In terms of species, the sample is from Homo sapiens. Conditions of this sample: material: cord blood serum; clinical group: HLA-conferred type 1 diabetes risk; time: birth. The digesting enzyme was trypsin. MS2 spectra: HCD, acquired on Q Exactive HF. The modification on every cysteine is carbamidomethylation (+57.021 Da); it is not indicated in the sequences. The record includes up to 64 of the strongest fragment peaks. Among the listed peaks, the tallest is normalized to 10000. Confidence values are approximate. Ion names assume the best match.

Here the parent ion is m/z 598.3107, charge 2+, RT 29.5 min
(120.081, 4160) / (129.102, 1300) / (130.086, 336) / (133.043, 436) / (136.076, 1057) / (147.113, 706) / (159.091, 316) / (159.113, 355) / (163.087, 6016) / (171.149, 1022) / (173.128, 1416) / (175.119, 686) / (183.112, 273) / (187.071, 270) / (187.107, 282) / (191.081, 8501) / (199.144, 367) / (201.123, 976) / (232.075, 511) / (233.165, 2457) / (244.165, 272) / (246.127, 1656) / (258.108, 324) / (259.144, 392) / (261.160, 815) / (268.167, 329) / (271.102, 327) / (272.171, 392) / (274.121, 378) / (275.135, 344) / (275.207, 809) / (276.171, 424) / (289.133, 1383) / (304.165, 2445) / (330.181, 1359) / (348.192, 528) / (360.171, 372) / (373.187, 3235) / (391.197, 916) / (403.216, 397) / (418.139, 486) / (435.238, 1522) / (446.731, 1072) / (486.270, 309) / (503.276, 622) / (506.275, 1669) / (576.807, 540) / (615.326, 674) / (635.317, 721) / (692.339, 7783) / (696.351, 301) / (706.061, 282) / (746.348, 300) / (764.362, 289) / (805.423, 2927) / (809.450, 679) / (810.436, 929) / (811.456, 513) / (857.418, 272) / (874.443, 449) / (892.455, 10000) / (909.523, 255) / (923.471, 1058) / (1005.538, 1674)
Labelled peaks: 147.113 (y(1)), 275.207 (y(2)), 435.238 (y(3)), 506.275 (y(4)), 635.317 (y(5)), 692.339 (y(6)), 805.423 (y(7)), 403.216 (y(7)++), 892.455 (y(8)), 446.731 (y(8)++), 1005.538 (y(9)), 503.276 (y(9)++), 191.081 (b(1)), 304.165 (b(2)), 391.197 (b(3)), 129.102 (y(1)-H2O), 130.086 (y(1)-NH3), 874.443 (y(8)-H2O), 373.187 (b(3)-H2O), 486.270 (b(4)-H2O), 163.087 (a(1)), 276.171 (a(2)), 173.128 (internal IS-CO), 183.112 (internal IS-H2O), 187.071 (internal GE), 201.123 (internal IS), 232.075 (internal AC), 258.108 (internal GEA), 289.133 (internal CK), 360.171 (internal ACK), 418.139 (internal GEAC), 120.081 (immonium F), 133.043 (immonium C(cam))
Proposed peptide: [Carbamyl]-FISLGEACKK
Confidence: fairly high, 85%
Elemental formula: C52H86N14O16S
Calculated monoisotopic mass: 1194.6067 Da
Error: +0.1 ppm
Cleavages seen: 9 of 9
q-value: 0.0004
Source protein: Complement C3 (C3, P01024)
Precursor neutral mass: 1194.607 Da
Residues the ladder does not order: none